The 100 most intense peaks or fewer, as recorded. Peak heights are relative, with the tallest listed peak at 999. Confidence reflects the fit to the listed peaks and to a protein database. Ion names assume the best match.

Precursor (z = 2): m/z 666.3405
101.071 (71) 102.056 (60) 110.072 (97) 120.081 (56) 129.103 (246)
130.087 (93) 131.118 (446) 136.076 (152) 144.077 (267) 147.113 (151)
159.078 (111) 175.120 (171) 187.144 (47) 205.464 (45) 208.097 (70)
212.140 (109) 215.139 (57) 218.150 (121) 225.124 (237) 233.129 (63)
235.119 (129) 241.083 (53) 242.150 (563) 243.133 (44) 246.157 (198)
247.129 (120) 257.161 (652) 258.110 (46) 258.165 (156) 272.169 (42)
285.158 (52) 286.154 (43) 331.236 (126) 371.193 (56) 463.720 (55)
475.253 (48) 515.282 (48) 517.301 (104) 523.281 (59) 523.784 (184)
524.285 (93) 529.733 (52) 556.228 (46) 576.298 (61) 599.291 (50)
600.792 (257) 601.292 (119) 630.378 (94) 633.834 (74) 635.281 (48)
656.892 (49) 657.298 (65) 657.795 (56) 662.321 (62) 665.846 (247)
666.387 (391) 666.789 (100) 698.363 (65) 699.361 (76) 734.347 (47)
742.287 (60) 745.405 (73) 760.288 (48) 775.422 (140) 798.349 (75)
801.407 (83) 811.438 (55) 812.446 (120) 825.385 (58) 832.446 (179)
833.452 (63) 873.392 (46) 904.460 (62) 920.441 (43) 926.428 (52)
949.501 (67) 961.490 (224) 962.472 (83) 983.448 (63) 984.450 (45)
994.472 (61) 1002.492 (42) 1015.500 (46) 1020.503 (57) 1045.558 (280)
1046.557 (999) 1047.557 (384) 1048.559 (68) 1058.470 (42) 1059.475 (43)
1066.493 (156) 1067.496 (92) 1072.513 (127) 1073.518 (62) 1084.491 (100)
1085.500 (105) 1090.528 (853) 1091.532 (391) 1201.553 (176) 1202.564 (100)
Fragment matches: 101.071: imm(Q), 102.056: imm(E), 129.103: y1-18, 130.087: y1-17, 147.113: y1, 218.150: y2, 225.124: b2-17, 242.150: b2, 331.236: y3, 371.193: b3, 517.301: y4, 600.792: y10-18^2, 601.292: y10-18^2 isotope, 630.378: y5, 745.405: y6, 798.349: b7-17, 832.446: y7, 833.452: y7 isotope, 961.490: y8, 983.448: b8-18, 984.450: b8-18 isotope, 1072.513: y9-18, 1073.518: y9-18 isotope, 1090.528: y9, 1091.532: y9 isotope, 1201.553: y10-17, 1202.564: y10-17 isotope
Best match: LQEESDLE(cam)LAK
P(correct): 90%
Next best: -
Mods: carbamidomethylation on E8; Precursor mass error: +3.6 ppm; Protein match: Eukaryotic translation initiation factor 3 subunit J (EIF3J, O75822); Neutral mass: 1330.666 Da; Order taken from the database: L1-Q2

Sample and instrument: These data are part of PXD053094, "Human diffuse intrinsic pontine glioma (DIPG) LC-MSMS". The sample comes from Homo sapiens. Sample details: material: anti-Flag immunoprecipitate from whole-cell lysate; extract: Flag affinity pull-down, SDS-PAGE gel bands. The protease used was trypsin. The instrument was Q Exactive HF, and the fragmentation method was HCD.